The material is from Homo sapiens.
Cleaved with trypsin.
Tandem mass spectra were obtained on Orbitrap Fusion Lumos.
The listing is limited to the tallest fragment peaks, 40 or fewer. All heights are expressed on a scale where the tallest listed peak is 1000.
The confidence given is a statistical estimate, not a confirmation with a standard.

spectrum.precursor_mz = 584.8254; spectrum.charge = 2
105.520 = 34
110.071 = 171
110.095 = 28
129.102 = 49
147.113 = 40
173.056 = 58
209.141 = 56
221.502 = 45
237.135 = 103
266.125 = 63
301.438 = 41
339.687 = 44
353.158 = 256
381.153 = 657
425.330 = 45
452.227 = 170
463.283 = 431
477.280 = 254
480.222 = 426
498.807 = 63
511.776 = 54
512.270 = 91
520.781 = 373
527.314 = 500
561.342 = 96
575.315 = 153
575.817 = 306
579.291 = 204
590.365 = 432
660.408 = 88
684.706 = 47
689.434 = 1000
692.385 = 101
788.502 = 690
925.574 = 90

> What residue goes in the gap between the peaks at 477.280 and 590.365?
Subtraction gives 113.085, which matches the residue mass of leucine or isoleucine (L/I) (113.084).

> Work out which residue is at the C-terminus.
Lysine, written K.

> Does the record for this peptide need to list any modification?
No, nothing to report.

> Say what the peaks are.
y1+ +K at 147.113 | y4+ +SSR at 477.280 | y5+ +I at 590.365 | y6+ +V at 689.434 | y7+ +V at 788.502 | y8++ +H at 463.283 | y9++ +A at 498.807 | y10++ +G at 527.314 | b2+ +DG at 173.056 | b4+ +AH at 381.153 | b5+ +V at 480.222 | b6+ +V at 579.291 | b10++ at 511.776 | y1-H2O+ at 129.102 | a4+ at 353.158 | a5+ at 452.227 | prec-H2O++ at 575.817 | int. HV-CO at 209.141 | int. HV at 237.135 | int. GAH at 266.125 | imm(H) at 110.071

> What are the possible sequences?
DGAHVVISSRK
Chance of being right: 0.99

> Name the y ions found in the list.
y1, y4, y5, y6, y7, y8, y9 and y10.